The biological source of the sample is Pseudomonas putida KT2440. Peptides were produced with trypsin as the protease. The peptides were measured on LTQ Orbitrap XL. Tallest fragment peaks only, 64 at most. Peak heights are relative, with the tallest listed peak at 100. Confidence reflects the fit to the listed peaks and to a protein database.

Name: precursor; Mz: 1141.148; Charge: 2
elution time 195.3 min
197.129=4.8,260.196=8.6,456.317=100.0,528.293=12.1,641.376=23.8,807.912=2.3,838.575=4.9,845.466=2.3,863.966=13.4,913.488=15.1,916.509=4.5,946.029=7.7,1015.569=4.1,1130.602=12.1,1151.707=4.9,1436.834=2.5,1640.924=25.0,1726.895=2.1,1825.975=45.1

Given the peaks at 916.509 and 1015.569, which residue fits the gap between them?
Measured gap 99.060 versus residue mass 99.068: a match to valine (V).

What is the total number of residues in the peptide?
21 amino acid residues.

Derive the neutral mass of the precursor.
2280.281 Da, the result of (m/z minus 1.00728) times 2.

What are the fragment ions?
- y4, 456.317
- b17, 1825.975
- y16, 1640.924
- b5, 641.376
- b17^2, 913.488
- b16^2, 863.966
- b10, 1130.602
- b4, 528.293
- y2, 260.196
- y18^2, 946.029
- y8, 838.575
- y11, 1151.707
- internal VP, 197.129
- b8, 916.509
- b9, 1015.569
- y14, 1436.834
- b7, 845.466
- b16, 1726.895

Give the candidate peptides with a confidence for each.
KYVHIGFAVDTPDGLLVPVIK
Chance of being right: 99%
Lower-ranked matches: n/a

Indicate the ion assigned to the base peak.
That's y4 at m/z 456.317, in other words the last 4 residues (PVIK), charge 1+.